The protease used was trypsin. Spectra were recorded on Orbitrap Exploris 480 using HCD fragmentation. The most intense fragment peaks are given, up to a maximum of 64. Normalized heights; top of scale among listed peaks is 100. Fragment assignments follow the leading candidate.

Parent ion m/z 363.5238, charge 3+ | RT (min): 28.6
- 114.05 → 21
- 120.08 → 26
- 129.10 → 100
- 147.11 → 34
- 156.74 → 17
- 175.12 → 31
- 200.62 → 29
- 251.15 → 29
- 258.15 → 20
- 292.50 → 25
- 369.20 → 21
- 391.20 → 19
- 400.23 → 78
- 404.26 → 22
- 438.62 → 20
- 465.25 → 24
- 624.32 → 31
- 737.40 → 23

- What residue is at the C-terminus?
  Residue: arginine (R).

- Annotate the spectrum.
  175.12,y1 +R
400.23,y3 +PQ
200.62,y3^2
624.32,y5 +SH
737.40,y6 +L
369.20,y6^2
114.05,b1 +(+42.01)-A
465.25,b4 +THL
251.15,int(HL)

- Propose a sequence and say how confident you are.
  (+42.01)-ATHLSHPQR
Confidence in the match: 99%
Other contenders: nothing close

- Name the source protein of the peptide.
  Protein unc-13 homolog D (Unc13d, B2RUP2), residues 2 to 10.

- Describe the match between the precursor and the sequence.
  With a calculated m/z of 363.5247, the error comes to -2.5 ppm.